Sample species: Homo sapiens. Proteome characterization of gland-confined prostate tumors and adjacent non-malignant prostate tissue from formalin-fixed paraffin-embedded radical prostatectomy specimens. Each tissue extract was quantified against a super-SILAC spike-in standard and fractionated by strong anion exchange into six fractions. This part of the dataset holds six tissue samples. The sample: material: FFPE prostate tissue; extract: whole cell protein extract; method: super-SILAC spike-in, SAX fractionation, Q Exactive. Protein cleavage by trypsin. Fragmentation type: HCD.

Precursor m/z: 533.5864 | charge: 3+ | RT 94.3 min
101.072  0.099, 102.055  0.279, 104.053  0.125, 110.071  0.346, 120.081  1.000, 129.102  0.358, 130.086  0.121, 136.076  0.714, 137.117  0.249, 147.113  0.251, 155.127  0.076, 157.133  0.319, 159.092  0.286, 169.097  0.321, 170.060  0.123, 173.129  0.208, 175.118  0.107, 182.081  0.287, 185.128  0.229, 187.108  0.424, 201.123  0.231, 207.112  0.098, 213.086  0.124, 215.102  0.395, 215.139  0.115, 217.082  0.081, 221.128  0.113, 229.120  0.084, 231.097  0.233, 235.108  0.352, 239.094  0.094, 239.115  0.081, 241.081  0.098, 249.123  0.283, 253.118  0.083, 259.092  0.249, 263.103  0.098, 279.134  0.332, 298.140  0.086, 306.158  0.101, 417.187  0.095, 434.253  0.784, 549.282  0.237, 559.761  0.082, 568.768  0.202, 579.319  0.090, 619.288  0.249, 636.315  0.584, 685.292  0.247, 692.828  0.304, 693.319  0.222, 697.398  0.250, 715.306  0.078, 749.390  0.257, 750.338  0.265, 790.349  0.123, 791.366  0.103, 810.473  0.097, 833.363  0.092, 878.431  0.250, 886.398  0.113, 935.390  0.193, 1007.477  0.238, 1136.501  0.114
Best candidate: VDFTEEEISN(deam)MRK, 99%
Modified residues: deamidation on N10; Calculated monoisotopic mass: 1597.7294 Da; Intensity explained: 44%; Backbone bonds with an ion: 11 of 12; Source protein: Ras GTPase-activating-like protein IQGAP2 (IQGAP2, Q13576); Location: 172-184; Measured neutral mass: 1597.737 Da; Stretches of unproven order: M11-R12
Peaks accounted for:
mz,ion
102.055,imm E
104.053,imm M
120.081,imm F
129.102,y_1-H2O
130.086,y_1-NH3
147.113,y_1
187.108,a_2
215.102,b_2
434.253,y_3
549.282,y_4
559.761,y_9-H2O²⁺
568.768,y_9²⁺
619.288,y_10²⁺
636.315,y_5
692.828,y_11²⁺
749.390,y_6
750.338,y_12²⁺
878.431,y_7
1007.477,y_8